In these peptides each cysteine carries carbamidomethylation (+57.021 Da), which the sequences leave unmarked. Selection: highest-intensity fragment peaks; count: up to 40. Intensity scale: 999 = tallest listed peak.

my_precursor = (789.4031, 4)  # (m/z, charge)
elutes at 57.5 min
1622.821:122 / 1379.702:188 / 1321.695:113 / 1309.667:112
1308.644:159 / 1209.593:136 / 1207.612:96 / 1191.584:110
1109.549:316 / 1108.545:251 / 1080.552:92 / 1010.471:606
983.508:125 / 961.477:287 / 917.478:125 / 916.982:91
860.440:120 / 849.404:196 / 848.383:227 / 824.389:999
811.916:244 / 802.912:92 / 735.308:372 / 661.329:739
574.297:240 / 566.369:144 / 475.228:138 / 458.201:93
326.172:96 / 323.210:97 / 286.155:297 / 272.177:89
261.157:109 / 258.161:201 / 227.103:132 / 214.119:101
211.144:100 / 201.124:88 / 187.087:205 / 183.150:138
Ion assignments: 183.150 int. PI-CO; 201.124 int. TV; 211.144 int. PI; 214.119 int. VN; 286.155 y2-H2O; 326.172 int. DPI; 458.201 y4-NH3; 475.228 y4; 574.297 y5; 661.329 y6; 735.308 b6; 802.912 b14-H2O^2+; 811.916 b14^2+; 824.389 y7; 860.440 b15^2+; 916.982 b16^2+; 917.478 b16^2+ isotope; 961.477 b8; 1010.471 y8; 1080.552 a9; 1108.545 b9; 1109.549 y9; 1191.584 b10-H2O; 1209.593 b10; 1379.702 b12; 1622.821 b14
Best candidate: YNREGDLLFTVAKDPIVNVWYSVNGER
Confidence: 99%
Mods: none | Matched intensity: 76% | Bonds covered: 14 of 26 | Source protein: Eukaryotic translation initiation factor 3 subunit I (EIF3I, Q13347) | Location: 18-44 | Species: Homo sapiens | Residues whose order the peaks leave open: Y1-D6, V11-A12, K13-D14, V17-N18, N24-R27

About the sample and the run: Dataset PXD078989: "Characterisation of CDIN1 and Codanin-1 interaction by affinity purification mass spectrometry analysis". The specimen is from Homo sapiens. FLAG-M2 magnetic bead immunoprecipitation; on-bead urea denaturation, TCEP reduction, chloroacetamide alkylation, LysC/trypsin digestion, C18 stage tip cleanup (SP3 for detergent-containing samples); LC-MS/MS on Q Exactive. Conditions of this sample: strain: HUDEP-2. Peptides were generated by digestion with trypsin. The instrument was Q Exactive, and the fragmentation method was HCD.